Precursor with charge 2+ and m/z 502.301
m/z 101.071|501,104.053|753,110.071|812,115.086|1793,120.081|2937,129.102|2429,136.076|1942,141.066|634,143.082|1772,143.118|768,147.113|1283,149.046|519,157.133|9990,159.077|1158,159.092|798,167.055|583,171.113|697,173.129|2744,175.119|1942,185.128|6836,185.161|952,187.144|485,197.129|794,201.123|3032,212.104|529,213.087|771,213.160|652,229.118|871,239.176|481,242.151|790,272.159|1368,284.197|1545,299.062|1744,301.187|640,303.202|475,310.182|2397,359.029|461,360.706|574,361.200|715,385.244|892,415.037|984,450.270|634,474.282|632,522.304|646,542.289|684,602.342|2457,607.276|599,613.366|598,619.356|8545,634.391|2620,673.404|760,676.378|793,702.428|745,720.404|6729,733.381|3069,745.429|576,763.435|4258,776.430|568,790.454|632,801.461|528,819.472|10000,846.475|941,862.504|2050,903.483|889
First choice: AIVTPFSIR (high)
PTMs: none; Elemental formula: C47H78N12O12; Theoretical neutral mass: 1002.5862 Da; Explained intensity: 54%; Backbone bonds with an ion: 5 of 8; Neutral mass: 1002.587 Da; Stretches of unproven order: A1-I2, F6-I8
Marked peaks:
175.119  y1 +R
522.304  y4 +FSI
619.356  y5 +P
310.182  y5^2+
720.404  y6 +T
360.706  y6^2+
819.472  y7 +V
185.128  b2 +AI
284.197  b3 +V
385.244  b4 +T
801.461  y7-H2O
157.133  a2
173.129  int VT-CO
201.123  int VT
213.160  int IV
120.081  F immonium
Looks chimeric with: AAVEALFGVK (2+, m/z 502.79): b2 143.082, y1 147.113, b3 242.151, y3 303.202, y4 450.270, y6 634.391, y7 763.435, y8 862.504

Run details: The protease here was trypsin. The instrument in this experiment was Orbitrap Exploris 480; ions were fragmented by HCD.